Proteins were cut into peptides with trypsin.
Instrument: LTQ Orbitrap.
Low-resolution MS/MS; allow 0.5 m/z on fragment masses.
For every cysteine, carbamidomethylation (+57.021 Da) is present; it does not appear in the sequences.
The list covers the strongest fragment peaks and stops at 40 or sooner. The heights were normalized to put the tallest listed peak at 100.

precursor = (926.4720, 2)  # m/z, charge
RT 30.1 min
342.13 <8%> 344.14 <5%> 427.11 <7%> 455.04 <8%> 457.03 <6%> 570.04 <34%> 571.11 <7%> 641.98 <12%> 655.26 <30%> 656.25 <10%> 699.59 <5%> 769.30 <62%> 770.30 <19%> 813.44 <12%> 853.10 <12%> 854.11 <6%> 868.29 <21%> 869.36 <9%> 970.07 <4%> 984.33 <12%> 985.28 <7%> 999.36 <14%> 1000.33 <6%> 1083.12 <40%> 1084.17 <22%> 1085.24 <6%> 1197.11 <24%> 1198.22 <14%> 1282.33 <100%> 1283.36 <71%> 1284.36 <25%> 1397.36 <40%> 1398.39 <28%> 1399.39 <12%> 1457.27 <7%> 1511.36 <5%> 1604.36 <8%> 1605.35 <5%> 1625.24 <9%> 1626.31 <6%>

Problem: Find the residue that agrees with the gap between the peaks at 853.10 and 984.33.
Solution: Gap: 131.23 | Match: methionine (M) | Residue mass: 131.04

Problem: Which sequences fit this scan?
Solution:
1) LIDIDPWMVNPYFTK [0.99]

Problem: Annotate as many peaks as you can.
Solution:
| m/z | ion |
|---|---|
| 655.26 | y5+ |
| 769.30 | y6+ |
| 868.29 | y7+ |
| 999.36 | y8+ |
| 1282.33 | y10+ |
| 641.98 | y10++ |
| 1397.36 | y11+ |
| 699.59 | y11++ |
| 813.44 | y13++ |
| 342.13 | b3+ |
| 455.04 | b4+ |
| 570.04 | b5+ |
| 853.10 | b7+ |
| 984.33 | b8+ |
| 1083.12 | b9+ |
| 1457.27 | b12+ |
| 1604.36 | b13+ |
| 427.11 | a4+ |
| 571.11 | b5+ isotope |
| 656.25 | y5+ isotope |
| 770.30 | y6+ isotope |
| 854.11 | b7+ isotope |
| 869.36 | y7+ isotope |
| 985.28 | b8+ isotope |
| 1000.33 | y8+ isotope |
| 1084.17 | b9+ isotope |
| 1283.36 | y10+ isotope |
| 1398.39 | y11+ isotope |
| 1605.35 | b13+ isotope |